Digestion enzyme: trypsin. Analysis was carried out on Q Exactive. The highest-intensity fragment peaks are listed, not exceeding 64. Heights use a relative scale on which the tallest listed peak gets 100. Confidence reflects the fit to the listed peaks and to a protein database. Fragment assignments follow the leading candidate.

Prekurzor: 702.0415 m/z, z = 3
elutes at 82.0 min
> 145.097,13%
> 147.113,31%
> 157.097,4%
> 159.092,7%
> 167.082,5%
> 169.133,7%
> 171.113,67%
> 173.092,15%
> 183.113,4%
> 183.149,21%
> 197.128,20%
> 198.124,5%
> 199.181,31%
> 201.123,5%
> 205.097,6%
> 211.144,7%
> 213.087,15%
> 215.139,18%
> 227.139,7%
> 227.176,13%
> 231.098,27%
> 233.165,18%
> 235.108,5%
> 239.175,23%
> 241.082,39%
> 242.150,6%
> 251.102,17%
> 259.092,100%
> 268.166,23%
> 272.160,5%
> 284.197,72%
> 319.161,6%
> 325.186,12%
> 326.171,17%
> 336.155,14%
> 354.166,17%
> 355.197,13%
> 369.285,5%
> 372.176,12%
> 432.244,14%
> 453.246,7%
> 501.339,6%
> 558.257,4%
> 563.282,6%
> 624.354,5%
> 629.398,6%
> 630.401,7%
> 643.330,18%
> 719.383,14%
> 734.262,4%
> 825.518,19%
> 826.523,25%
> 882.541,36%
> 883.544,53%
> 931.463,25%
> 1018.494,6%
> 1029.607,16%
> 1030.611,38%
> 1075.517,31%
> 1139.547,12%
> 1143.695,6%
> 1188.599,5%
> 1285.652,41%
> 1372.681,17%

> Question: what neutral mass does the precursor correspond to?
M = (m/z − 1.00728) × 3 = 2103.103 Da.

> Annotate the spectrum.
y(1) at 147.113; y(3) at 319.161; y(5) at 563.282; y(6) at 719.383; y(8) at 931.463; y(9) at 1018.494; y(10) at 1075.517; y(11) at 1188.599; y(12) at 1285.652; y(12)++ at 643.330; y(13) at 1372.681; b(2) at 171.113; b(3) at 284.197; b(10) at 1029.607; PLG internal at 268.166; TAY internal at 336.155; SPLG internal at 355.197

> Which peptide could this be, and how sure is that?
GILLTAYSPLGSPDRPFGDK
Assignment confidence: 99%
Runners-up: none
Probable co-eluting peptide: EEIFGPVQQIIK/2 at m/z 700.89, with b(2) at 259.092; b(3) at 372.176; y(4) at 501.339; y(5) at 629.398; y(7) at 825.518; y(8) at 882.541